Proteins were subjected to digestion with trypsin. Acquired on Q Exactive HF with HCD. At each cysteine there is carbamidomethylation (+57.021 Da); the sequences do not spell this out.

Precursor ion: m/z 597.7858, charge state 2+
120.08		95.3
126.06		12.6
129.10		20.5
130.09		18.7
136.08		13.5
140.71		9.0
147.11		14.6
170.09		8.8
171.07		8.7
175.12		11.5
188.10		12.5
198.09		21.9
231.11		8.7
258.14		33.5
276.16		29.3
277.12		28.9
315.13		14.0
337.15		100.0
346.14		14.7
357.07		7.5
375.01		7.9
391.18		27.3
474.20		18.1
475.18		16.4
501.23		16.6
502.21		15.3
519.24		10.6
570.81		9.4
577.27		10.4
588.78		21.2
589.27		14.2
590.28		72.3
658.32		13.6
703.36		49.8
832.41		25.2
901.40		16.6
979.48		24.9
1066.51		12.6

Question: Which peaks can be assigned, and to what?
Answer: F immonium 120.08 | y5 590.28 | y6 703.36 | y2-H2O 258.14 | y2 276.16 | internal-FE 277.12 | y3 391.18 | y7 832.41 | y8 979.48 | b2-H2O 198.09 | precursor-H2O²⁺ 588.78 | y1-H2O 129.10 | y1-NH3 130.09 | b4-H2O 474.20 | y4-H2O 501.23 | b8-H2O 901.40 | b4-NH3 475.18 | y4-NH3 502.21 | b3-NH3 346.14 | y1 147.11 | precursor-NH3²⁺ 589.27 | internal-AQD 315.13 | b6-H2O 658.32 | y9 1066.51 | a2 188.10 | y4 519.24

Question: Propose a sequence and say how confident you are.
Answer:
#1 QSFEIAQDEK: very strong, 99%

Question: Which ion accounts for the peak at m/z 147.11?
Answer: The signal at m/z 147.11 corresponds to y1, namely the last residue (K), charge 1+.

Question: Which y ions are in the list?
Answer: y1, y2, y3, y4, y5, y6, y7, y8 and y9.